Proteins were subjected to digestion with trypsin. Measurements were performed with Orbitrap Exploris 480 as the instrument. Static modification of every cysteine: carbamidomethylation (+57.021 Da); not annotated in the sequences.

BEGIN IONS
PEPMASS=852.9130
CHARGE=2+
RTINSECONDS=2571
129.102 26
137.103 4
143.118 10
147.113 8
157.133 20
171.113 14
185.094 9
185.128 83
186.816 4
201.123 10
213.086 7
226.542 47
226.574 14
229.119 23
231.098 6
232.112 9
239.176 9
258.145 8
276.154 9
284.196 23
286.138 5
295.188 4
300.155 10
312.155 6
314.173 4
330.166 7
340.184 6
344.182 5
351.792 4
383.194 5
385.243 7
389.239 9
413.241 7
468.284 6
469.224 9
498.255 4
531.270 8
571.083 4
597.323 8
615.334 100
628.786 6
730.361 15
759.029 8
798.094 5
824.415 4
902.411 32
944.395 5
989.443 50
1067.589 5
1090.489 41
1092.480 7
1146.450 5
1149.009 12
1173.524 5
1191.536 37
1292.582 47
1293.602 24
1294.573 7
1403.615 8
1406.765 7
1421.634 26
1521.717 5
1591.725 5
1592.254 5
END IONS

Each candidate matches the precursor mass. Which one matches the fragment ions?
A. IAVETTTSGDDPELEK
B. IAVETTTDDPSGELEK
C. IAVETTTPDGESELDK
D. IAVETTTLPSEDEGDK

A, namely IAVETTTSGDDPELEK.

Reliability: 0.99
Identified fragments:
129.102 y(1)-H2O
143.118 int(AV-CO)
147.113 y(1)
157.133 a(2)
171.113 int(AV)
185.128 b(2)
201.123 int(VE-CO)
213.086 int(DP)
229.119 int(VE)
231.098 int(ET)
258.145 y(2)-H2O
276.154 y(2)
284.196 b(3)
300.155 int(AVE)
312.155 int(VET-H2O)
330.166 int(VET)
340.184 int(PEL)
385.243 a(4)
389.239 y(3)
413.241 b(4)
597.323 b(6)-H2O
615.334 b(6)
730.361 y(6)
902.411 y(8)
989.443 y(9)
1090.489 b(11)
1173.524 y(11)-H2O
1191.536 y(11)
1292.582 y(12)
1403.615 y(13)-H2O
1421.634 y(13)
1591.725 y(15)